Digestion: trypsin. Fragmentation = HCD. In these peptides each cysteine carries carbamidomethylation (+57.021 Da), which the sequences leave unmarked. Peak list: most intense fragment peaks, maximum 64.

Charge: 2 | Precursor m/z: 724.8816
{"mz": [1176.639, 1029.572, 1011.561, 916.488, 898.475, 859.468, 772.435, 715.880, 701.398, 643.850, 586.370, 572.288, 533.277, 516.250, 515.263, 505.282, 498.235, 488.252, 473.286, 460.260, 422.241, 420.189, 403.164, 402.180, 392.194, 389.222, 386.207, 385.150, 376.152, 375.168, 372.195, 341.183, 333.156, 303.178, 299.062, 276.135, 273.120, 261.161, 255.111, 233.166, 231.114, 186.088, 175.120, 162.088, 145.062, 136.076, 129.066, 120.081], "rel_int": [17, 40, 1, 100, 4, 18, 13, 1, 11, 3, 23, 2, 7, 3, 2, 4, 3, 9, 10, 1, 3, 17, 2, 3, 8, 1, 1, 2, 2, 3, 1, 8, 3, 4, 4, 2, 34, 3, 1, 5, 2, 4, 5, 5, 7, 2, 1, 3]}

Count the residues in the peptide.
The peptide is 14 residues long.

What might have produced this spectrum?
SGQFLGSADLGLQR (high, 99%)

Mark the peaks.
imm(F) 120.081, b2 145.062, y1 175.120, int GQ 186.088, int FL-28 233.166, b3-18 255.111, int FL 261.161, b3 273.120, int QF 276.135, y2 303.178, int GQF 333.156, int QFL 389.222, a4 392.194, b4-18 402.180, b4-17 403.164, b4 420.189, y4 473.286, a5 505.282, b5-18 515.263, b5-17 516.250, b5 533.277, b6-18 572.288, y5 586.370, y12-18^2 643.850, y6 701.398, parent-18^2 715.880, y7 772.435, y8 859.468, y9-18 898.475, y9 916.488, y10-18 1011.561, y10 1029.572, y11 1176.639

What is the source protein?
Coiled-coil domain-containing protein 140 (CCDC140, Q96MF4), residues 74 to 87.

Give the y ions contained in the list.
y1, y2, y4, y5, y6, y7, y8, y9, y10 and y11.